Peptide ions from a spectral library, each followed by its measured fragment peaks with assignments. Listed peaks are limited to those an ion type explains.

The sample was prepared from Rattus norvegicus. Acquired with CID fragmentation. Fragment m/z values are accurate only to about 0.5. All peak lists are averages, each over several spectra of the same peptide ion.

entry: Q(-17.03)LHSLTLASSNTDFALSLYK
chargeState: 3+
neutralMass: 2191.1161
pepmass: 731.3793
mzs: [310.20,423.30,467.90,502.40,510.30,619.00,623.40,645.40,663.40,667.50,673.30,694.40,699.80,749.80,776.50,785.50,833.10,841.80,847.40,848.50,876.50,885.40,933.00,934.40,956.50,1014.50,1021.50,1022.50,1023.60,1057.50,1135.50,1153.50]
intensities: [20,21,17,19,97,80,34,15,14,28,25,33,14,17,59,90,32,100,76,19,35,27,78,25,43,18,44,24,82,20,22,16]
label: ["y2","y3","b9^2","b10-H2O^2","y4","b12^2","y5","b6-H2O","b6","b13-H2O^2","y12^2","y6","y13-H2O^2","b14^2","b7 or b15-H2O^2","b15^2","b16-H2O^2","b16^2","b8","b8 13C","b17-H2O^2","b17^2","b18-H2O^2","b9","y8","b19-H2O^2","b10","b10 13C","b19^2","y9","b11","y10-H2O"]
ID confidence: 99%

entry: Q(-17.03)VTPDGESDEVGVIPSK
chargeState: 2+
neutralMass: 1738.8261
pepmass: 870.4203
mzs: [331.10,444.30,600.20,710.20,715.00,765.40,912.40,1122.40,1140.30,1169.30,1296.20,1391.40,1409.30,1410.40]
intensities: [32,43,9,4,17,6,2,2,17,3,78,2,100,11]
label: ["y3","y4","y6","b7","y14^2","y15^2","b9","b11-H2O","b11","a12","b13","b14-H2O","b14","b14 13C"]
ID confidence: 99%

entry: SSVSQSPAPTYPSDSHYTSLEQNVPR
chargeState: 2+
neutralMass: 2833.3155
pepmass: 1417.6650
mzs: [613.30,742.50,744.50,855.30,942.40,1043.40,1044.50,1046.20,1105.60,1130.20,1173.60,1206.60,1207.50,1272.40,1281.00,1282.30,1343.50,1344.60,1430.50,1431.60,1545.50,1628.60,1632.80,1711.80,1712.70,1713.60,1729.60,1730.60,1791.80,1792.80,1892.50]
intensities: [9,11,7,6,17,28,8,26,12,33,25,20,12,6,16,9,9,6,44,29,6,10,7,6,9,8,100,87,13,8,20]
label: ["y5","y6","b8","y7","b10 or y8","y9","y9 13C","y18^2","b11","y20^2","y21^2","y10","y10 13C","b13-NH3","y23^2","b24^2","y11","y11 13C","y12","y12 13C","y13","b16","y14","y15-H2O","y15-NH3","y15-NH3 13C","y15","y15 13C","b17","b17 13C","b18 or y16"]
ID confidence: 99%

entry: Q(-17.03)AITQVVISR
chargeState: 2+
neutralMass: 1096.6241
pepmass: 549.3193
mzs: [175.10,262.10,375.30,376.30,397.10,401.80,474.30,475.40,507.20,525.20,573.40,574.30,624.20,625.30,701.50,723.20,724.30,802.50,836.30,837.40]
intensities: [4,64,80,5,8,9,64,7,8,18,33,5,62,7,9,84,12,10,100,13]
label: ["y1","y2","y3","y3 13C","b4","y7^2","y4","y4 13C","b5-H2O","b5","y5","y5 13C","b6","b6 13C","y6","b7","b7 13C","y7","b8","b8 13C"]
ID confidence: 99%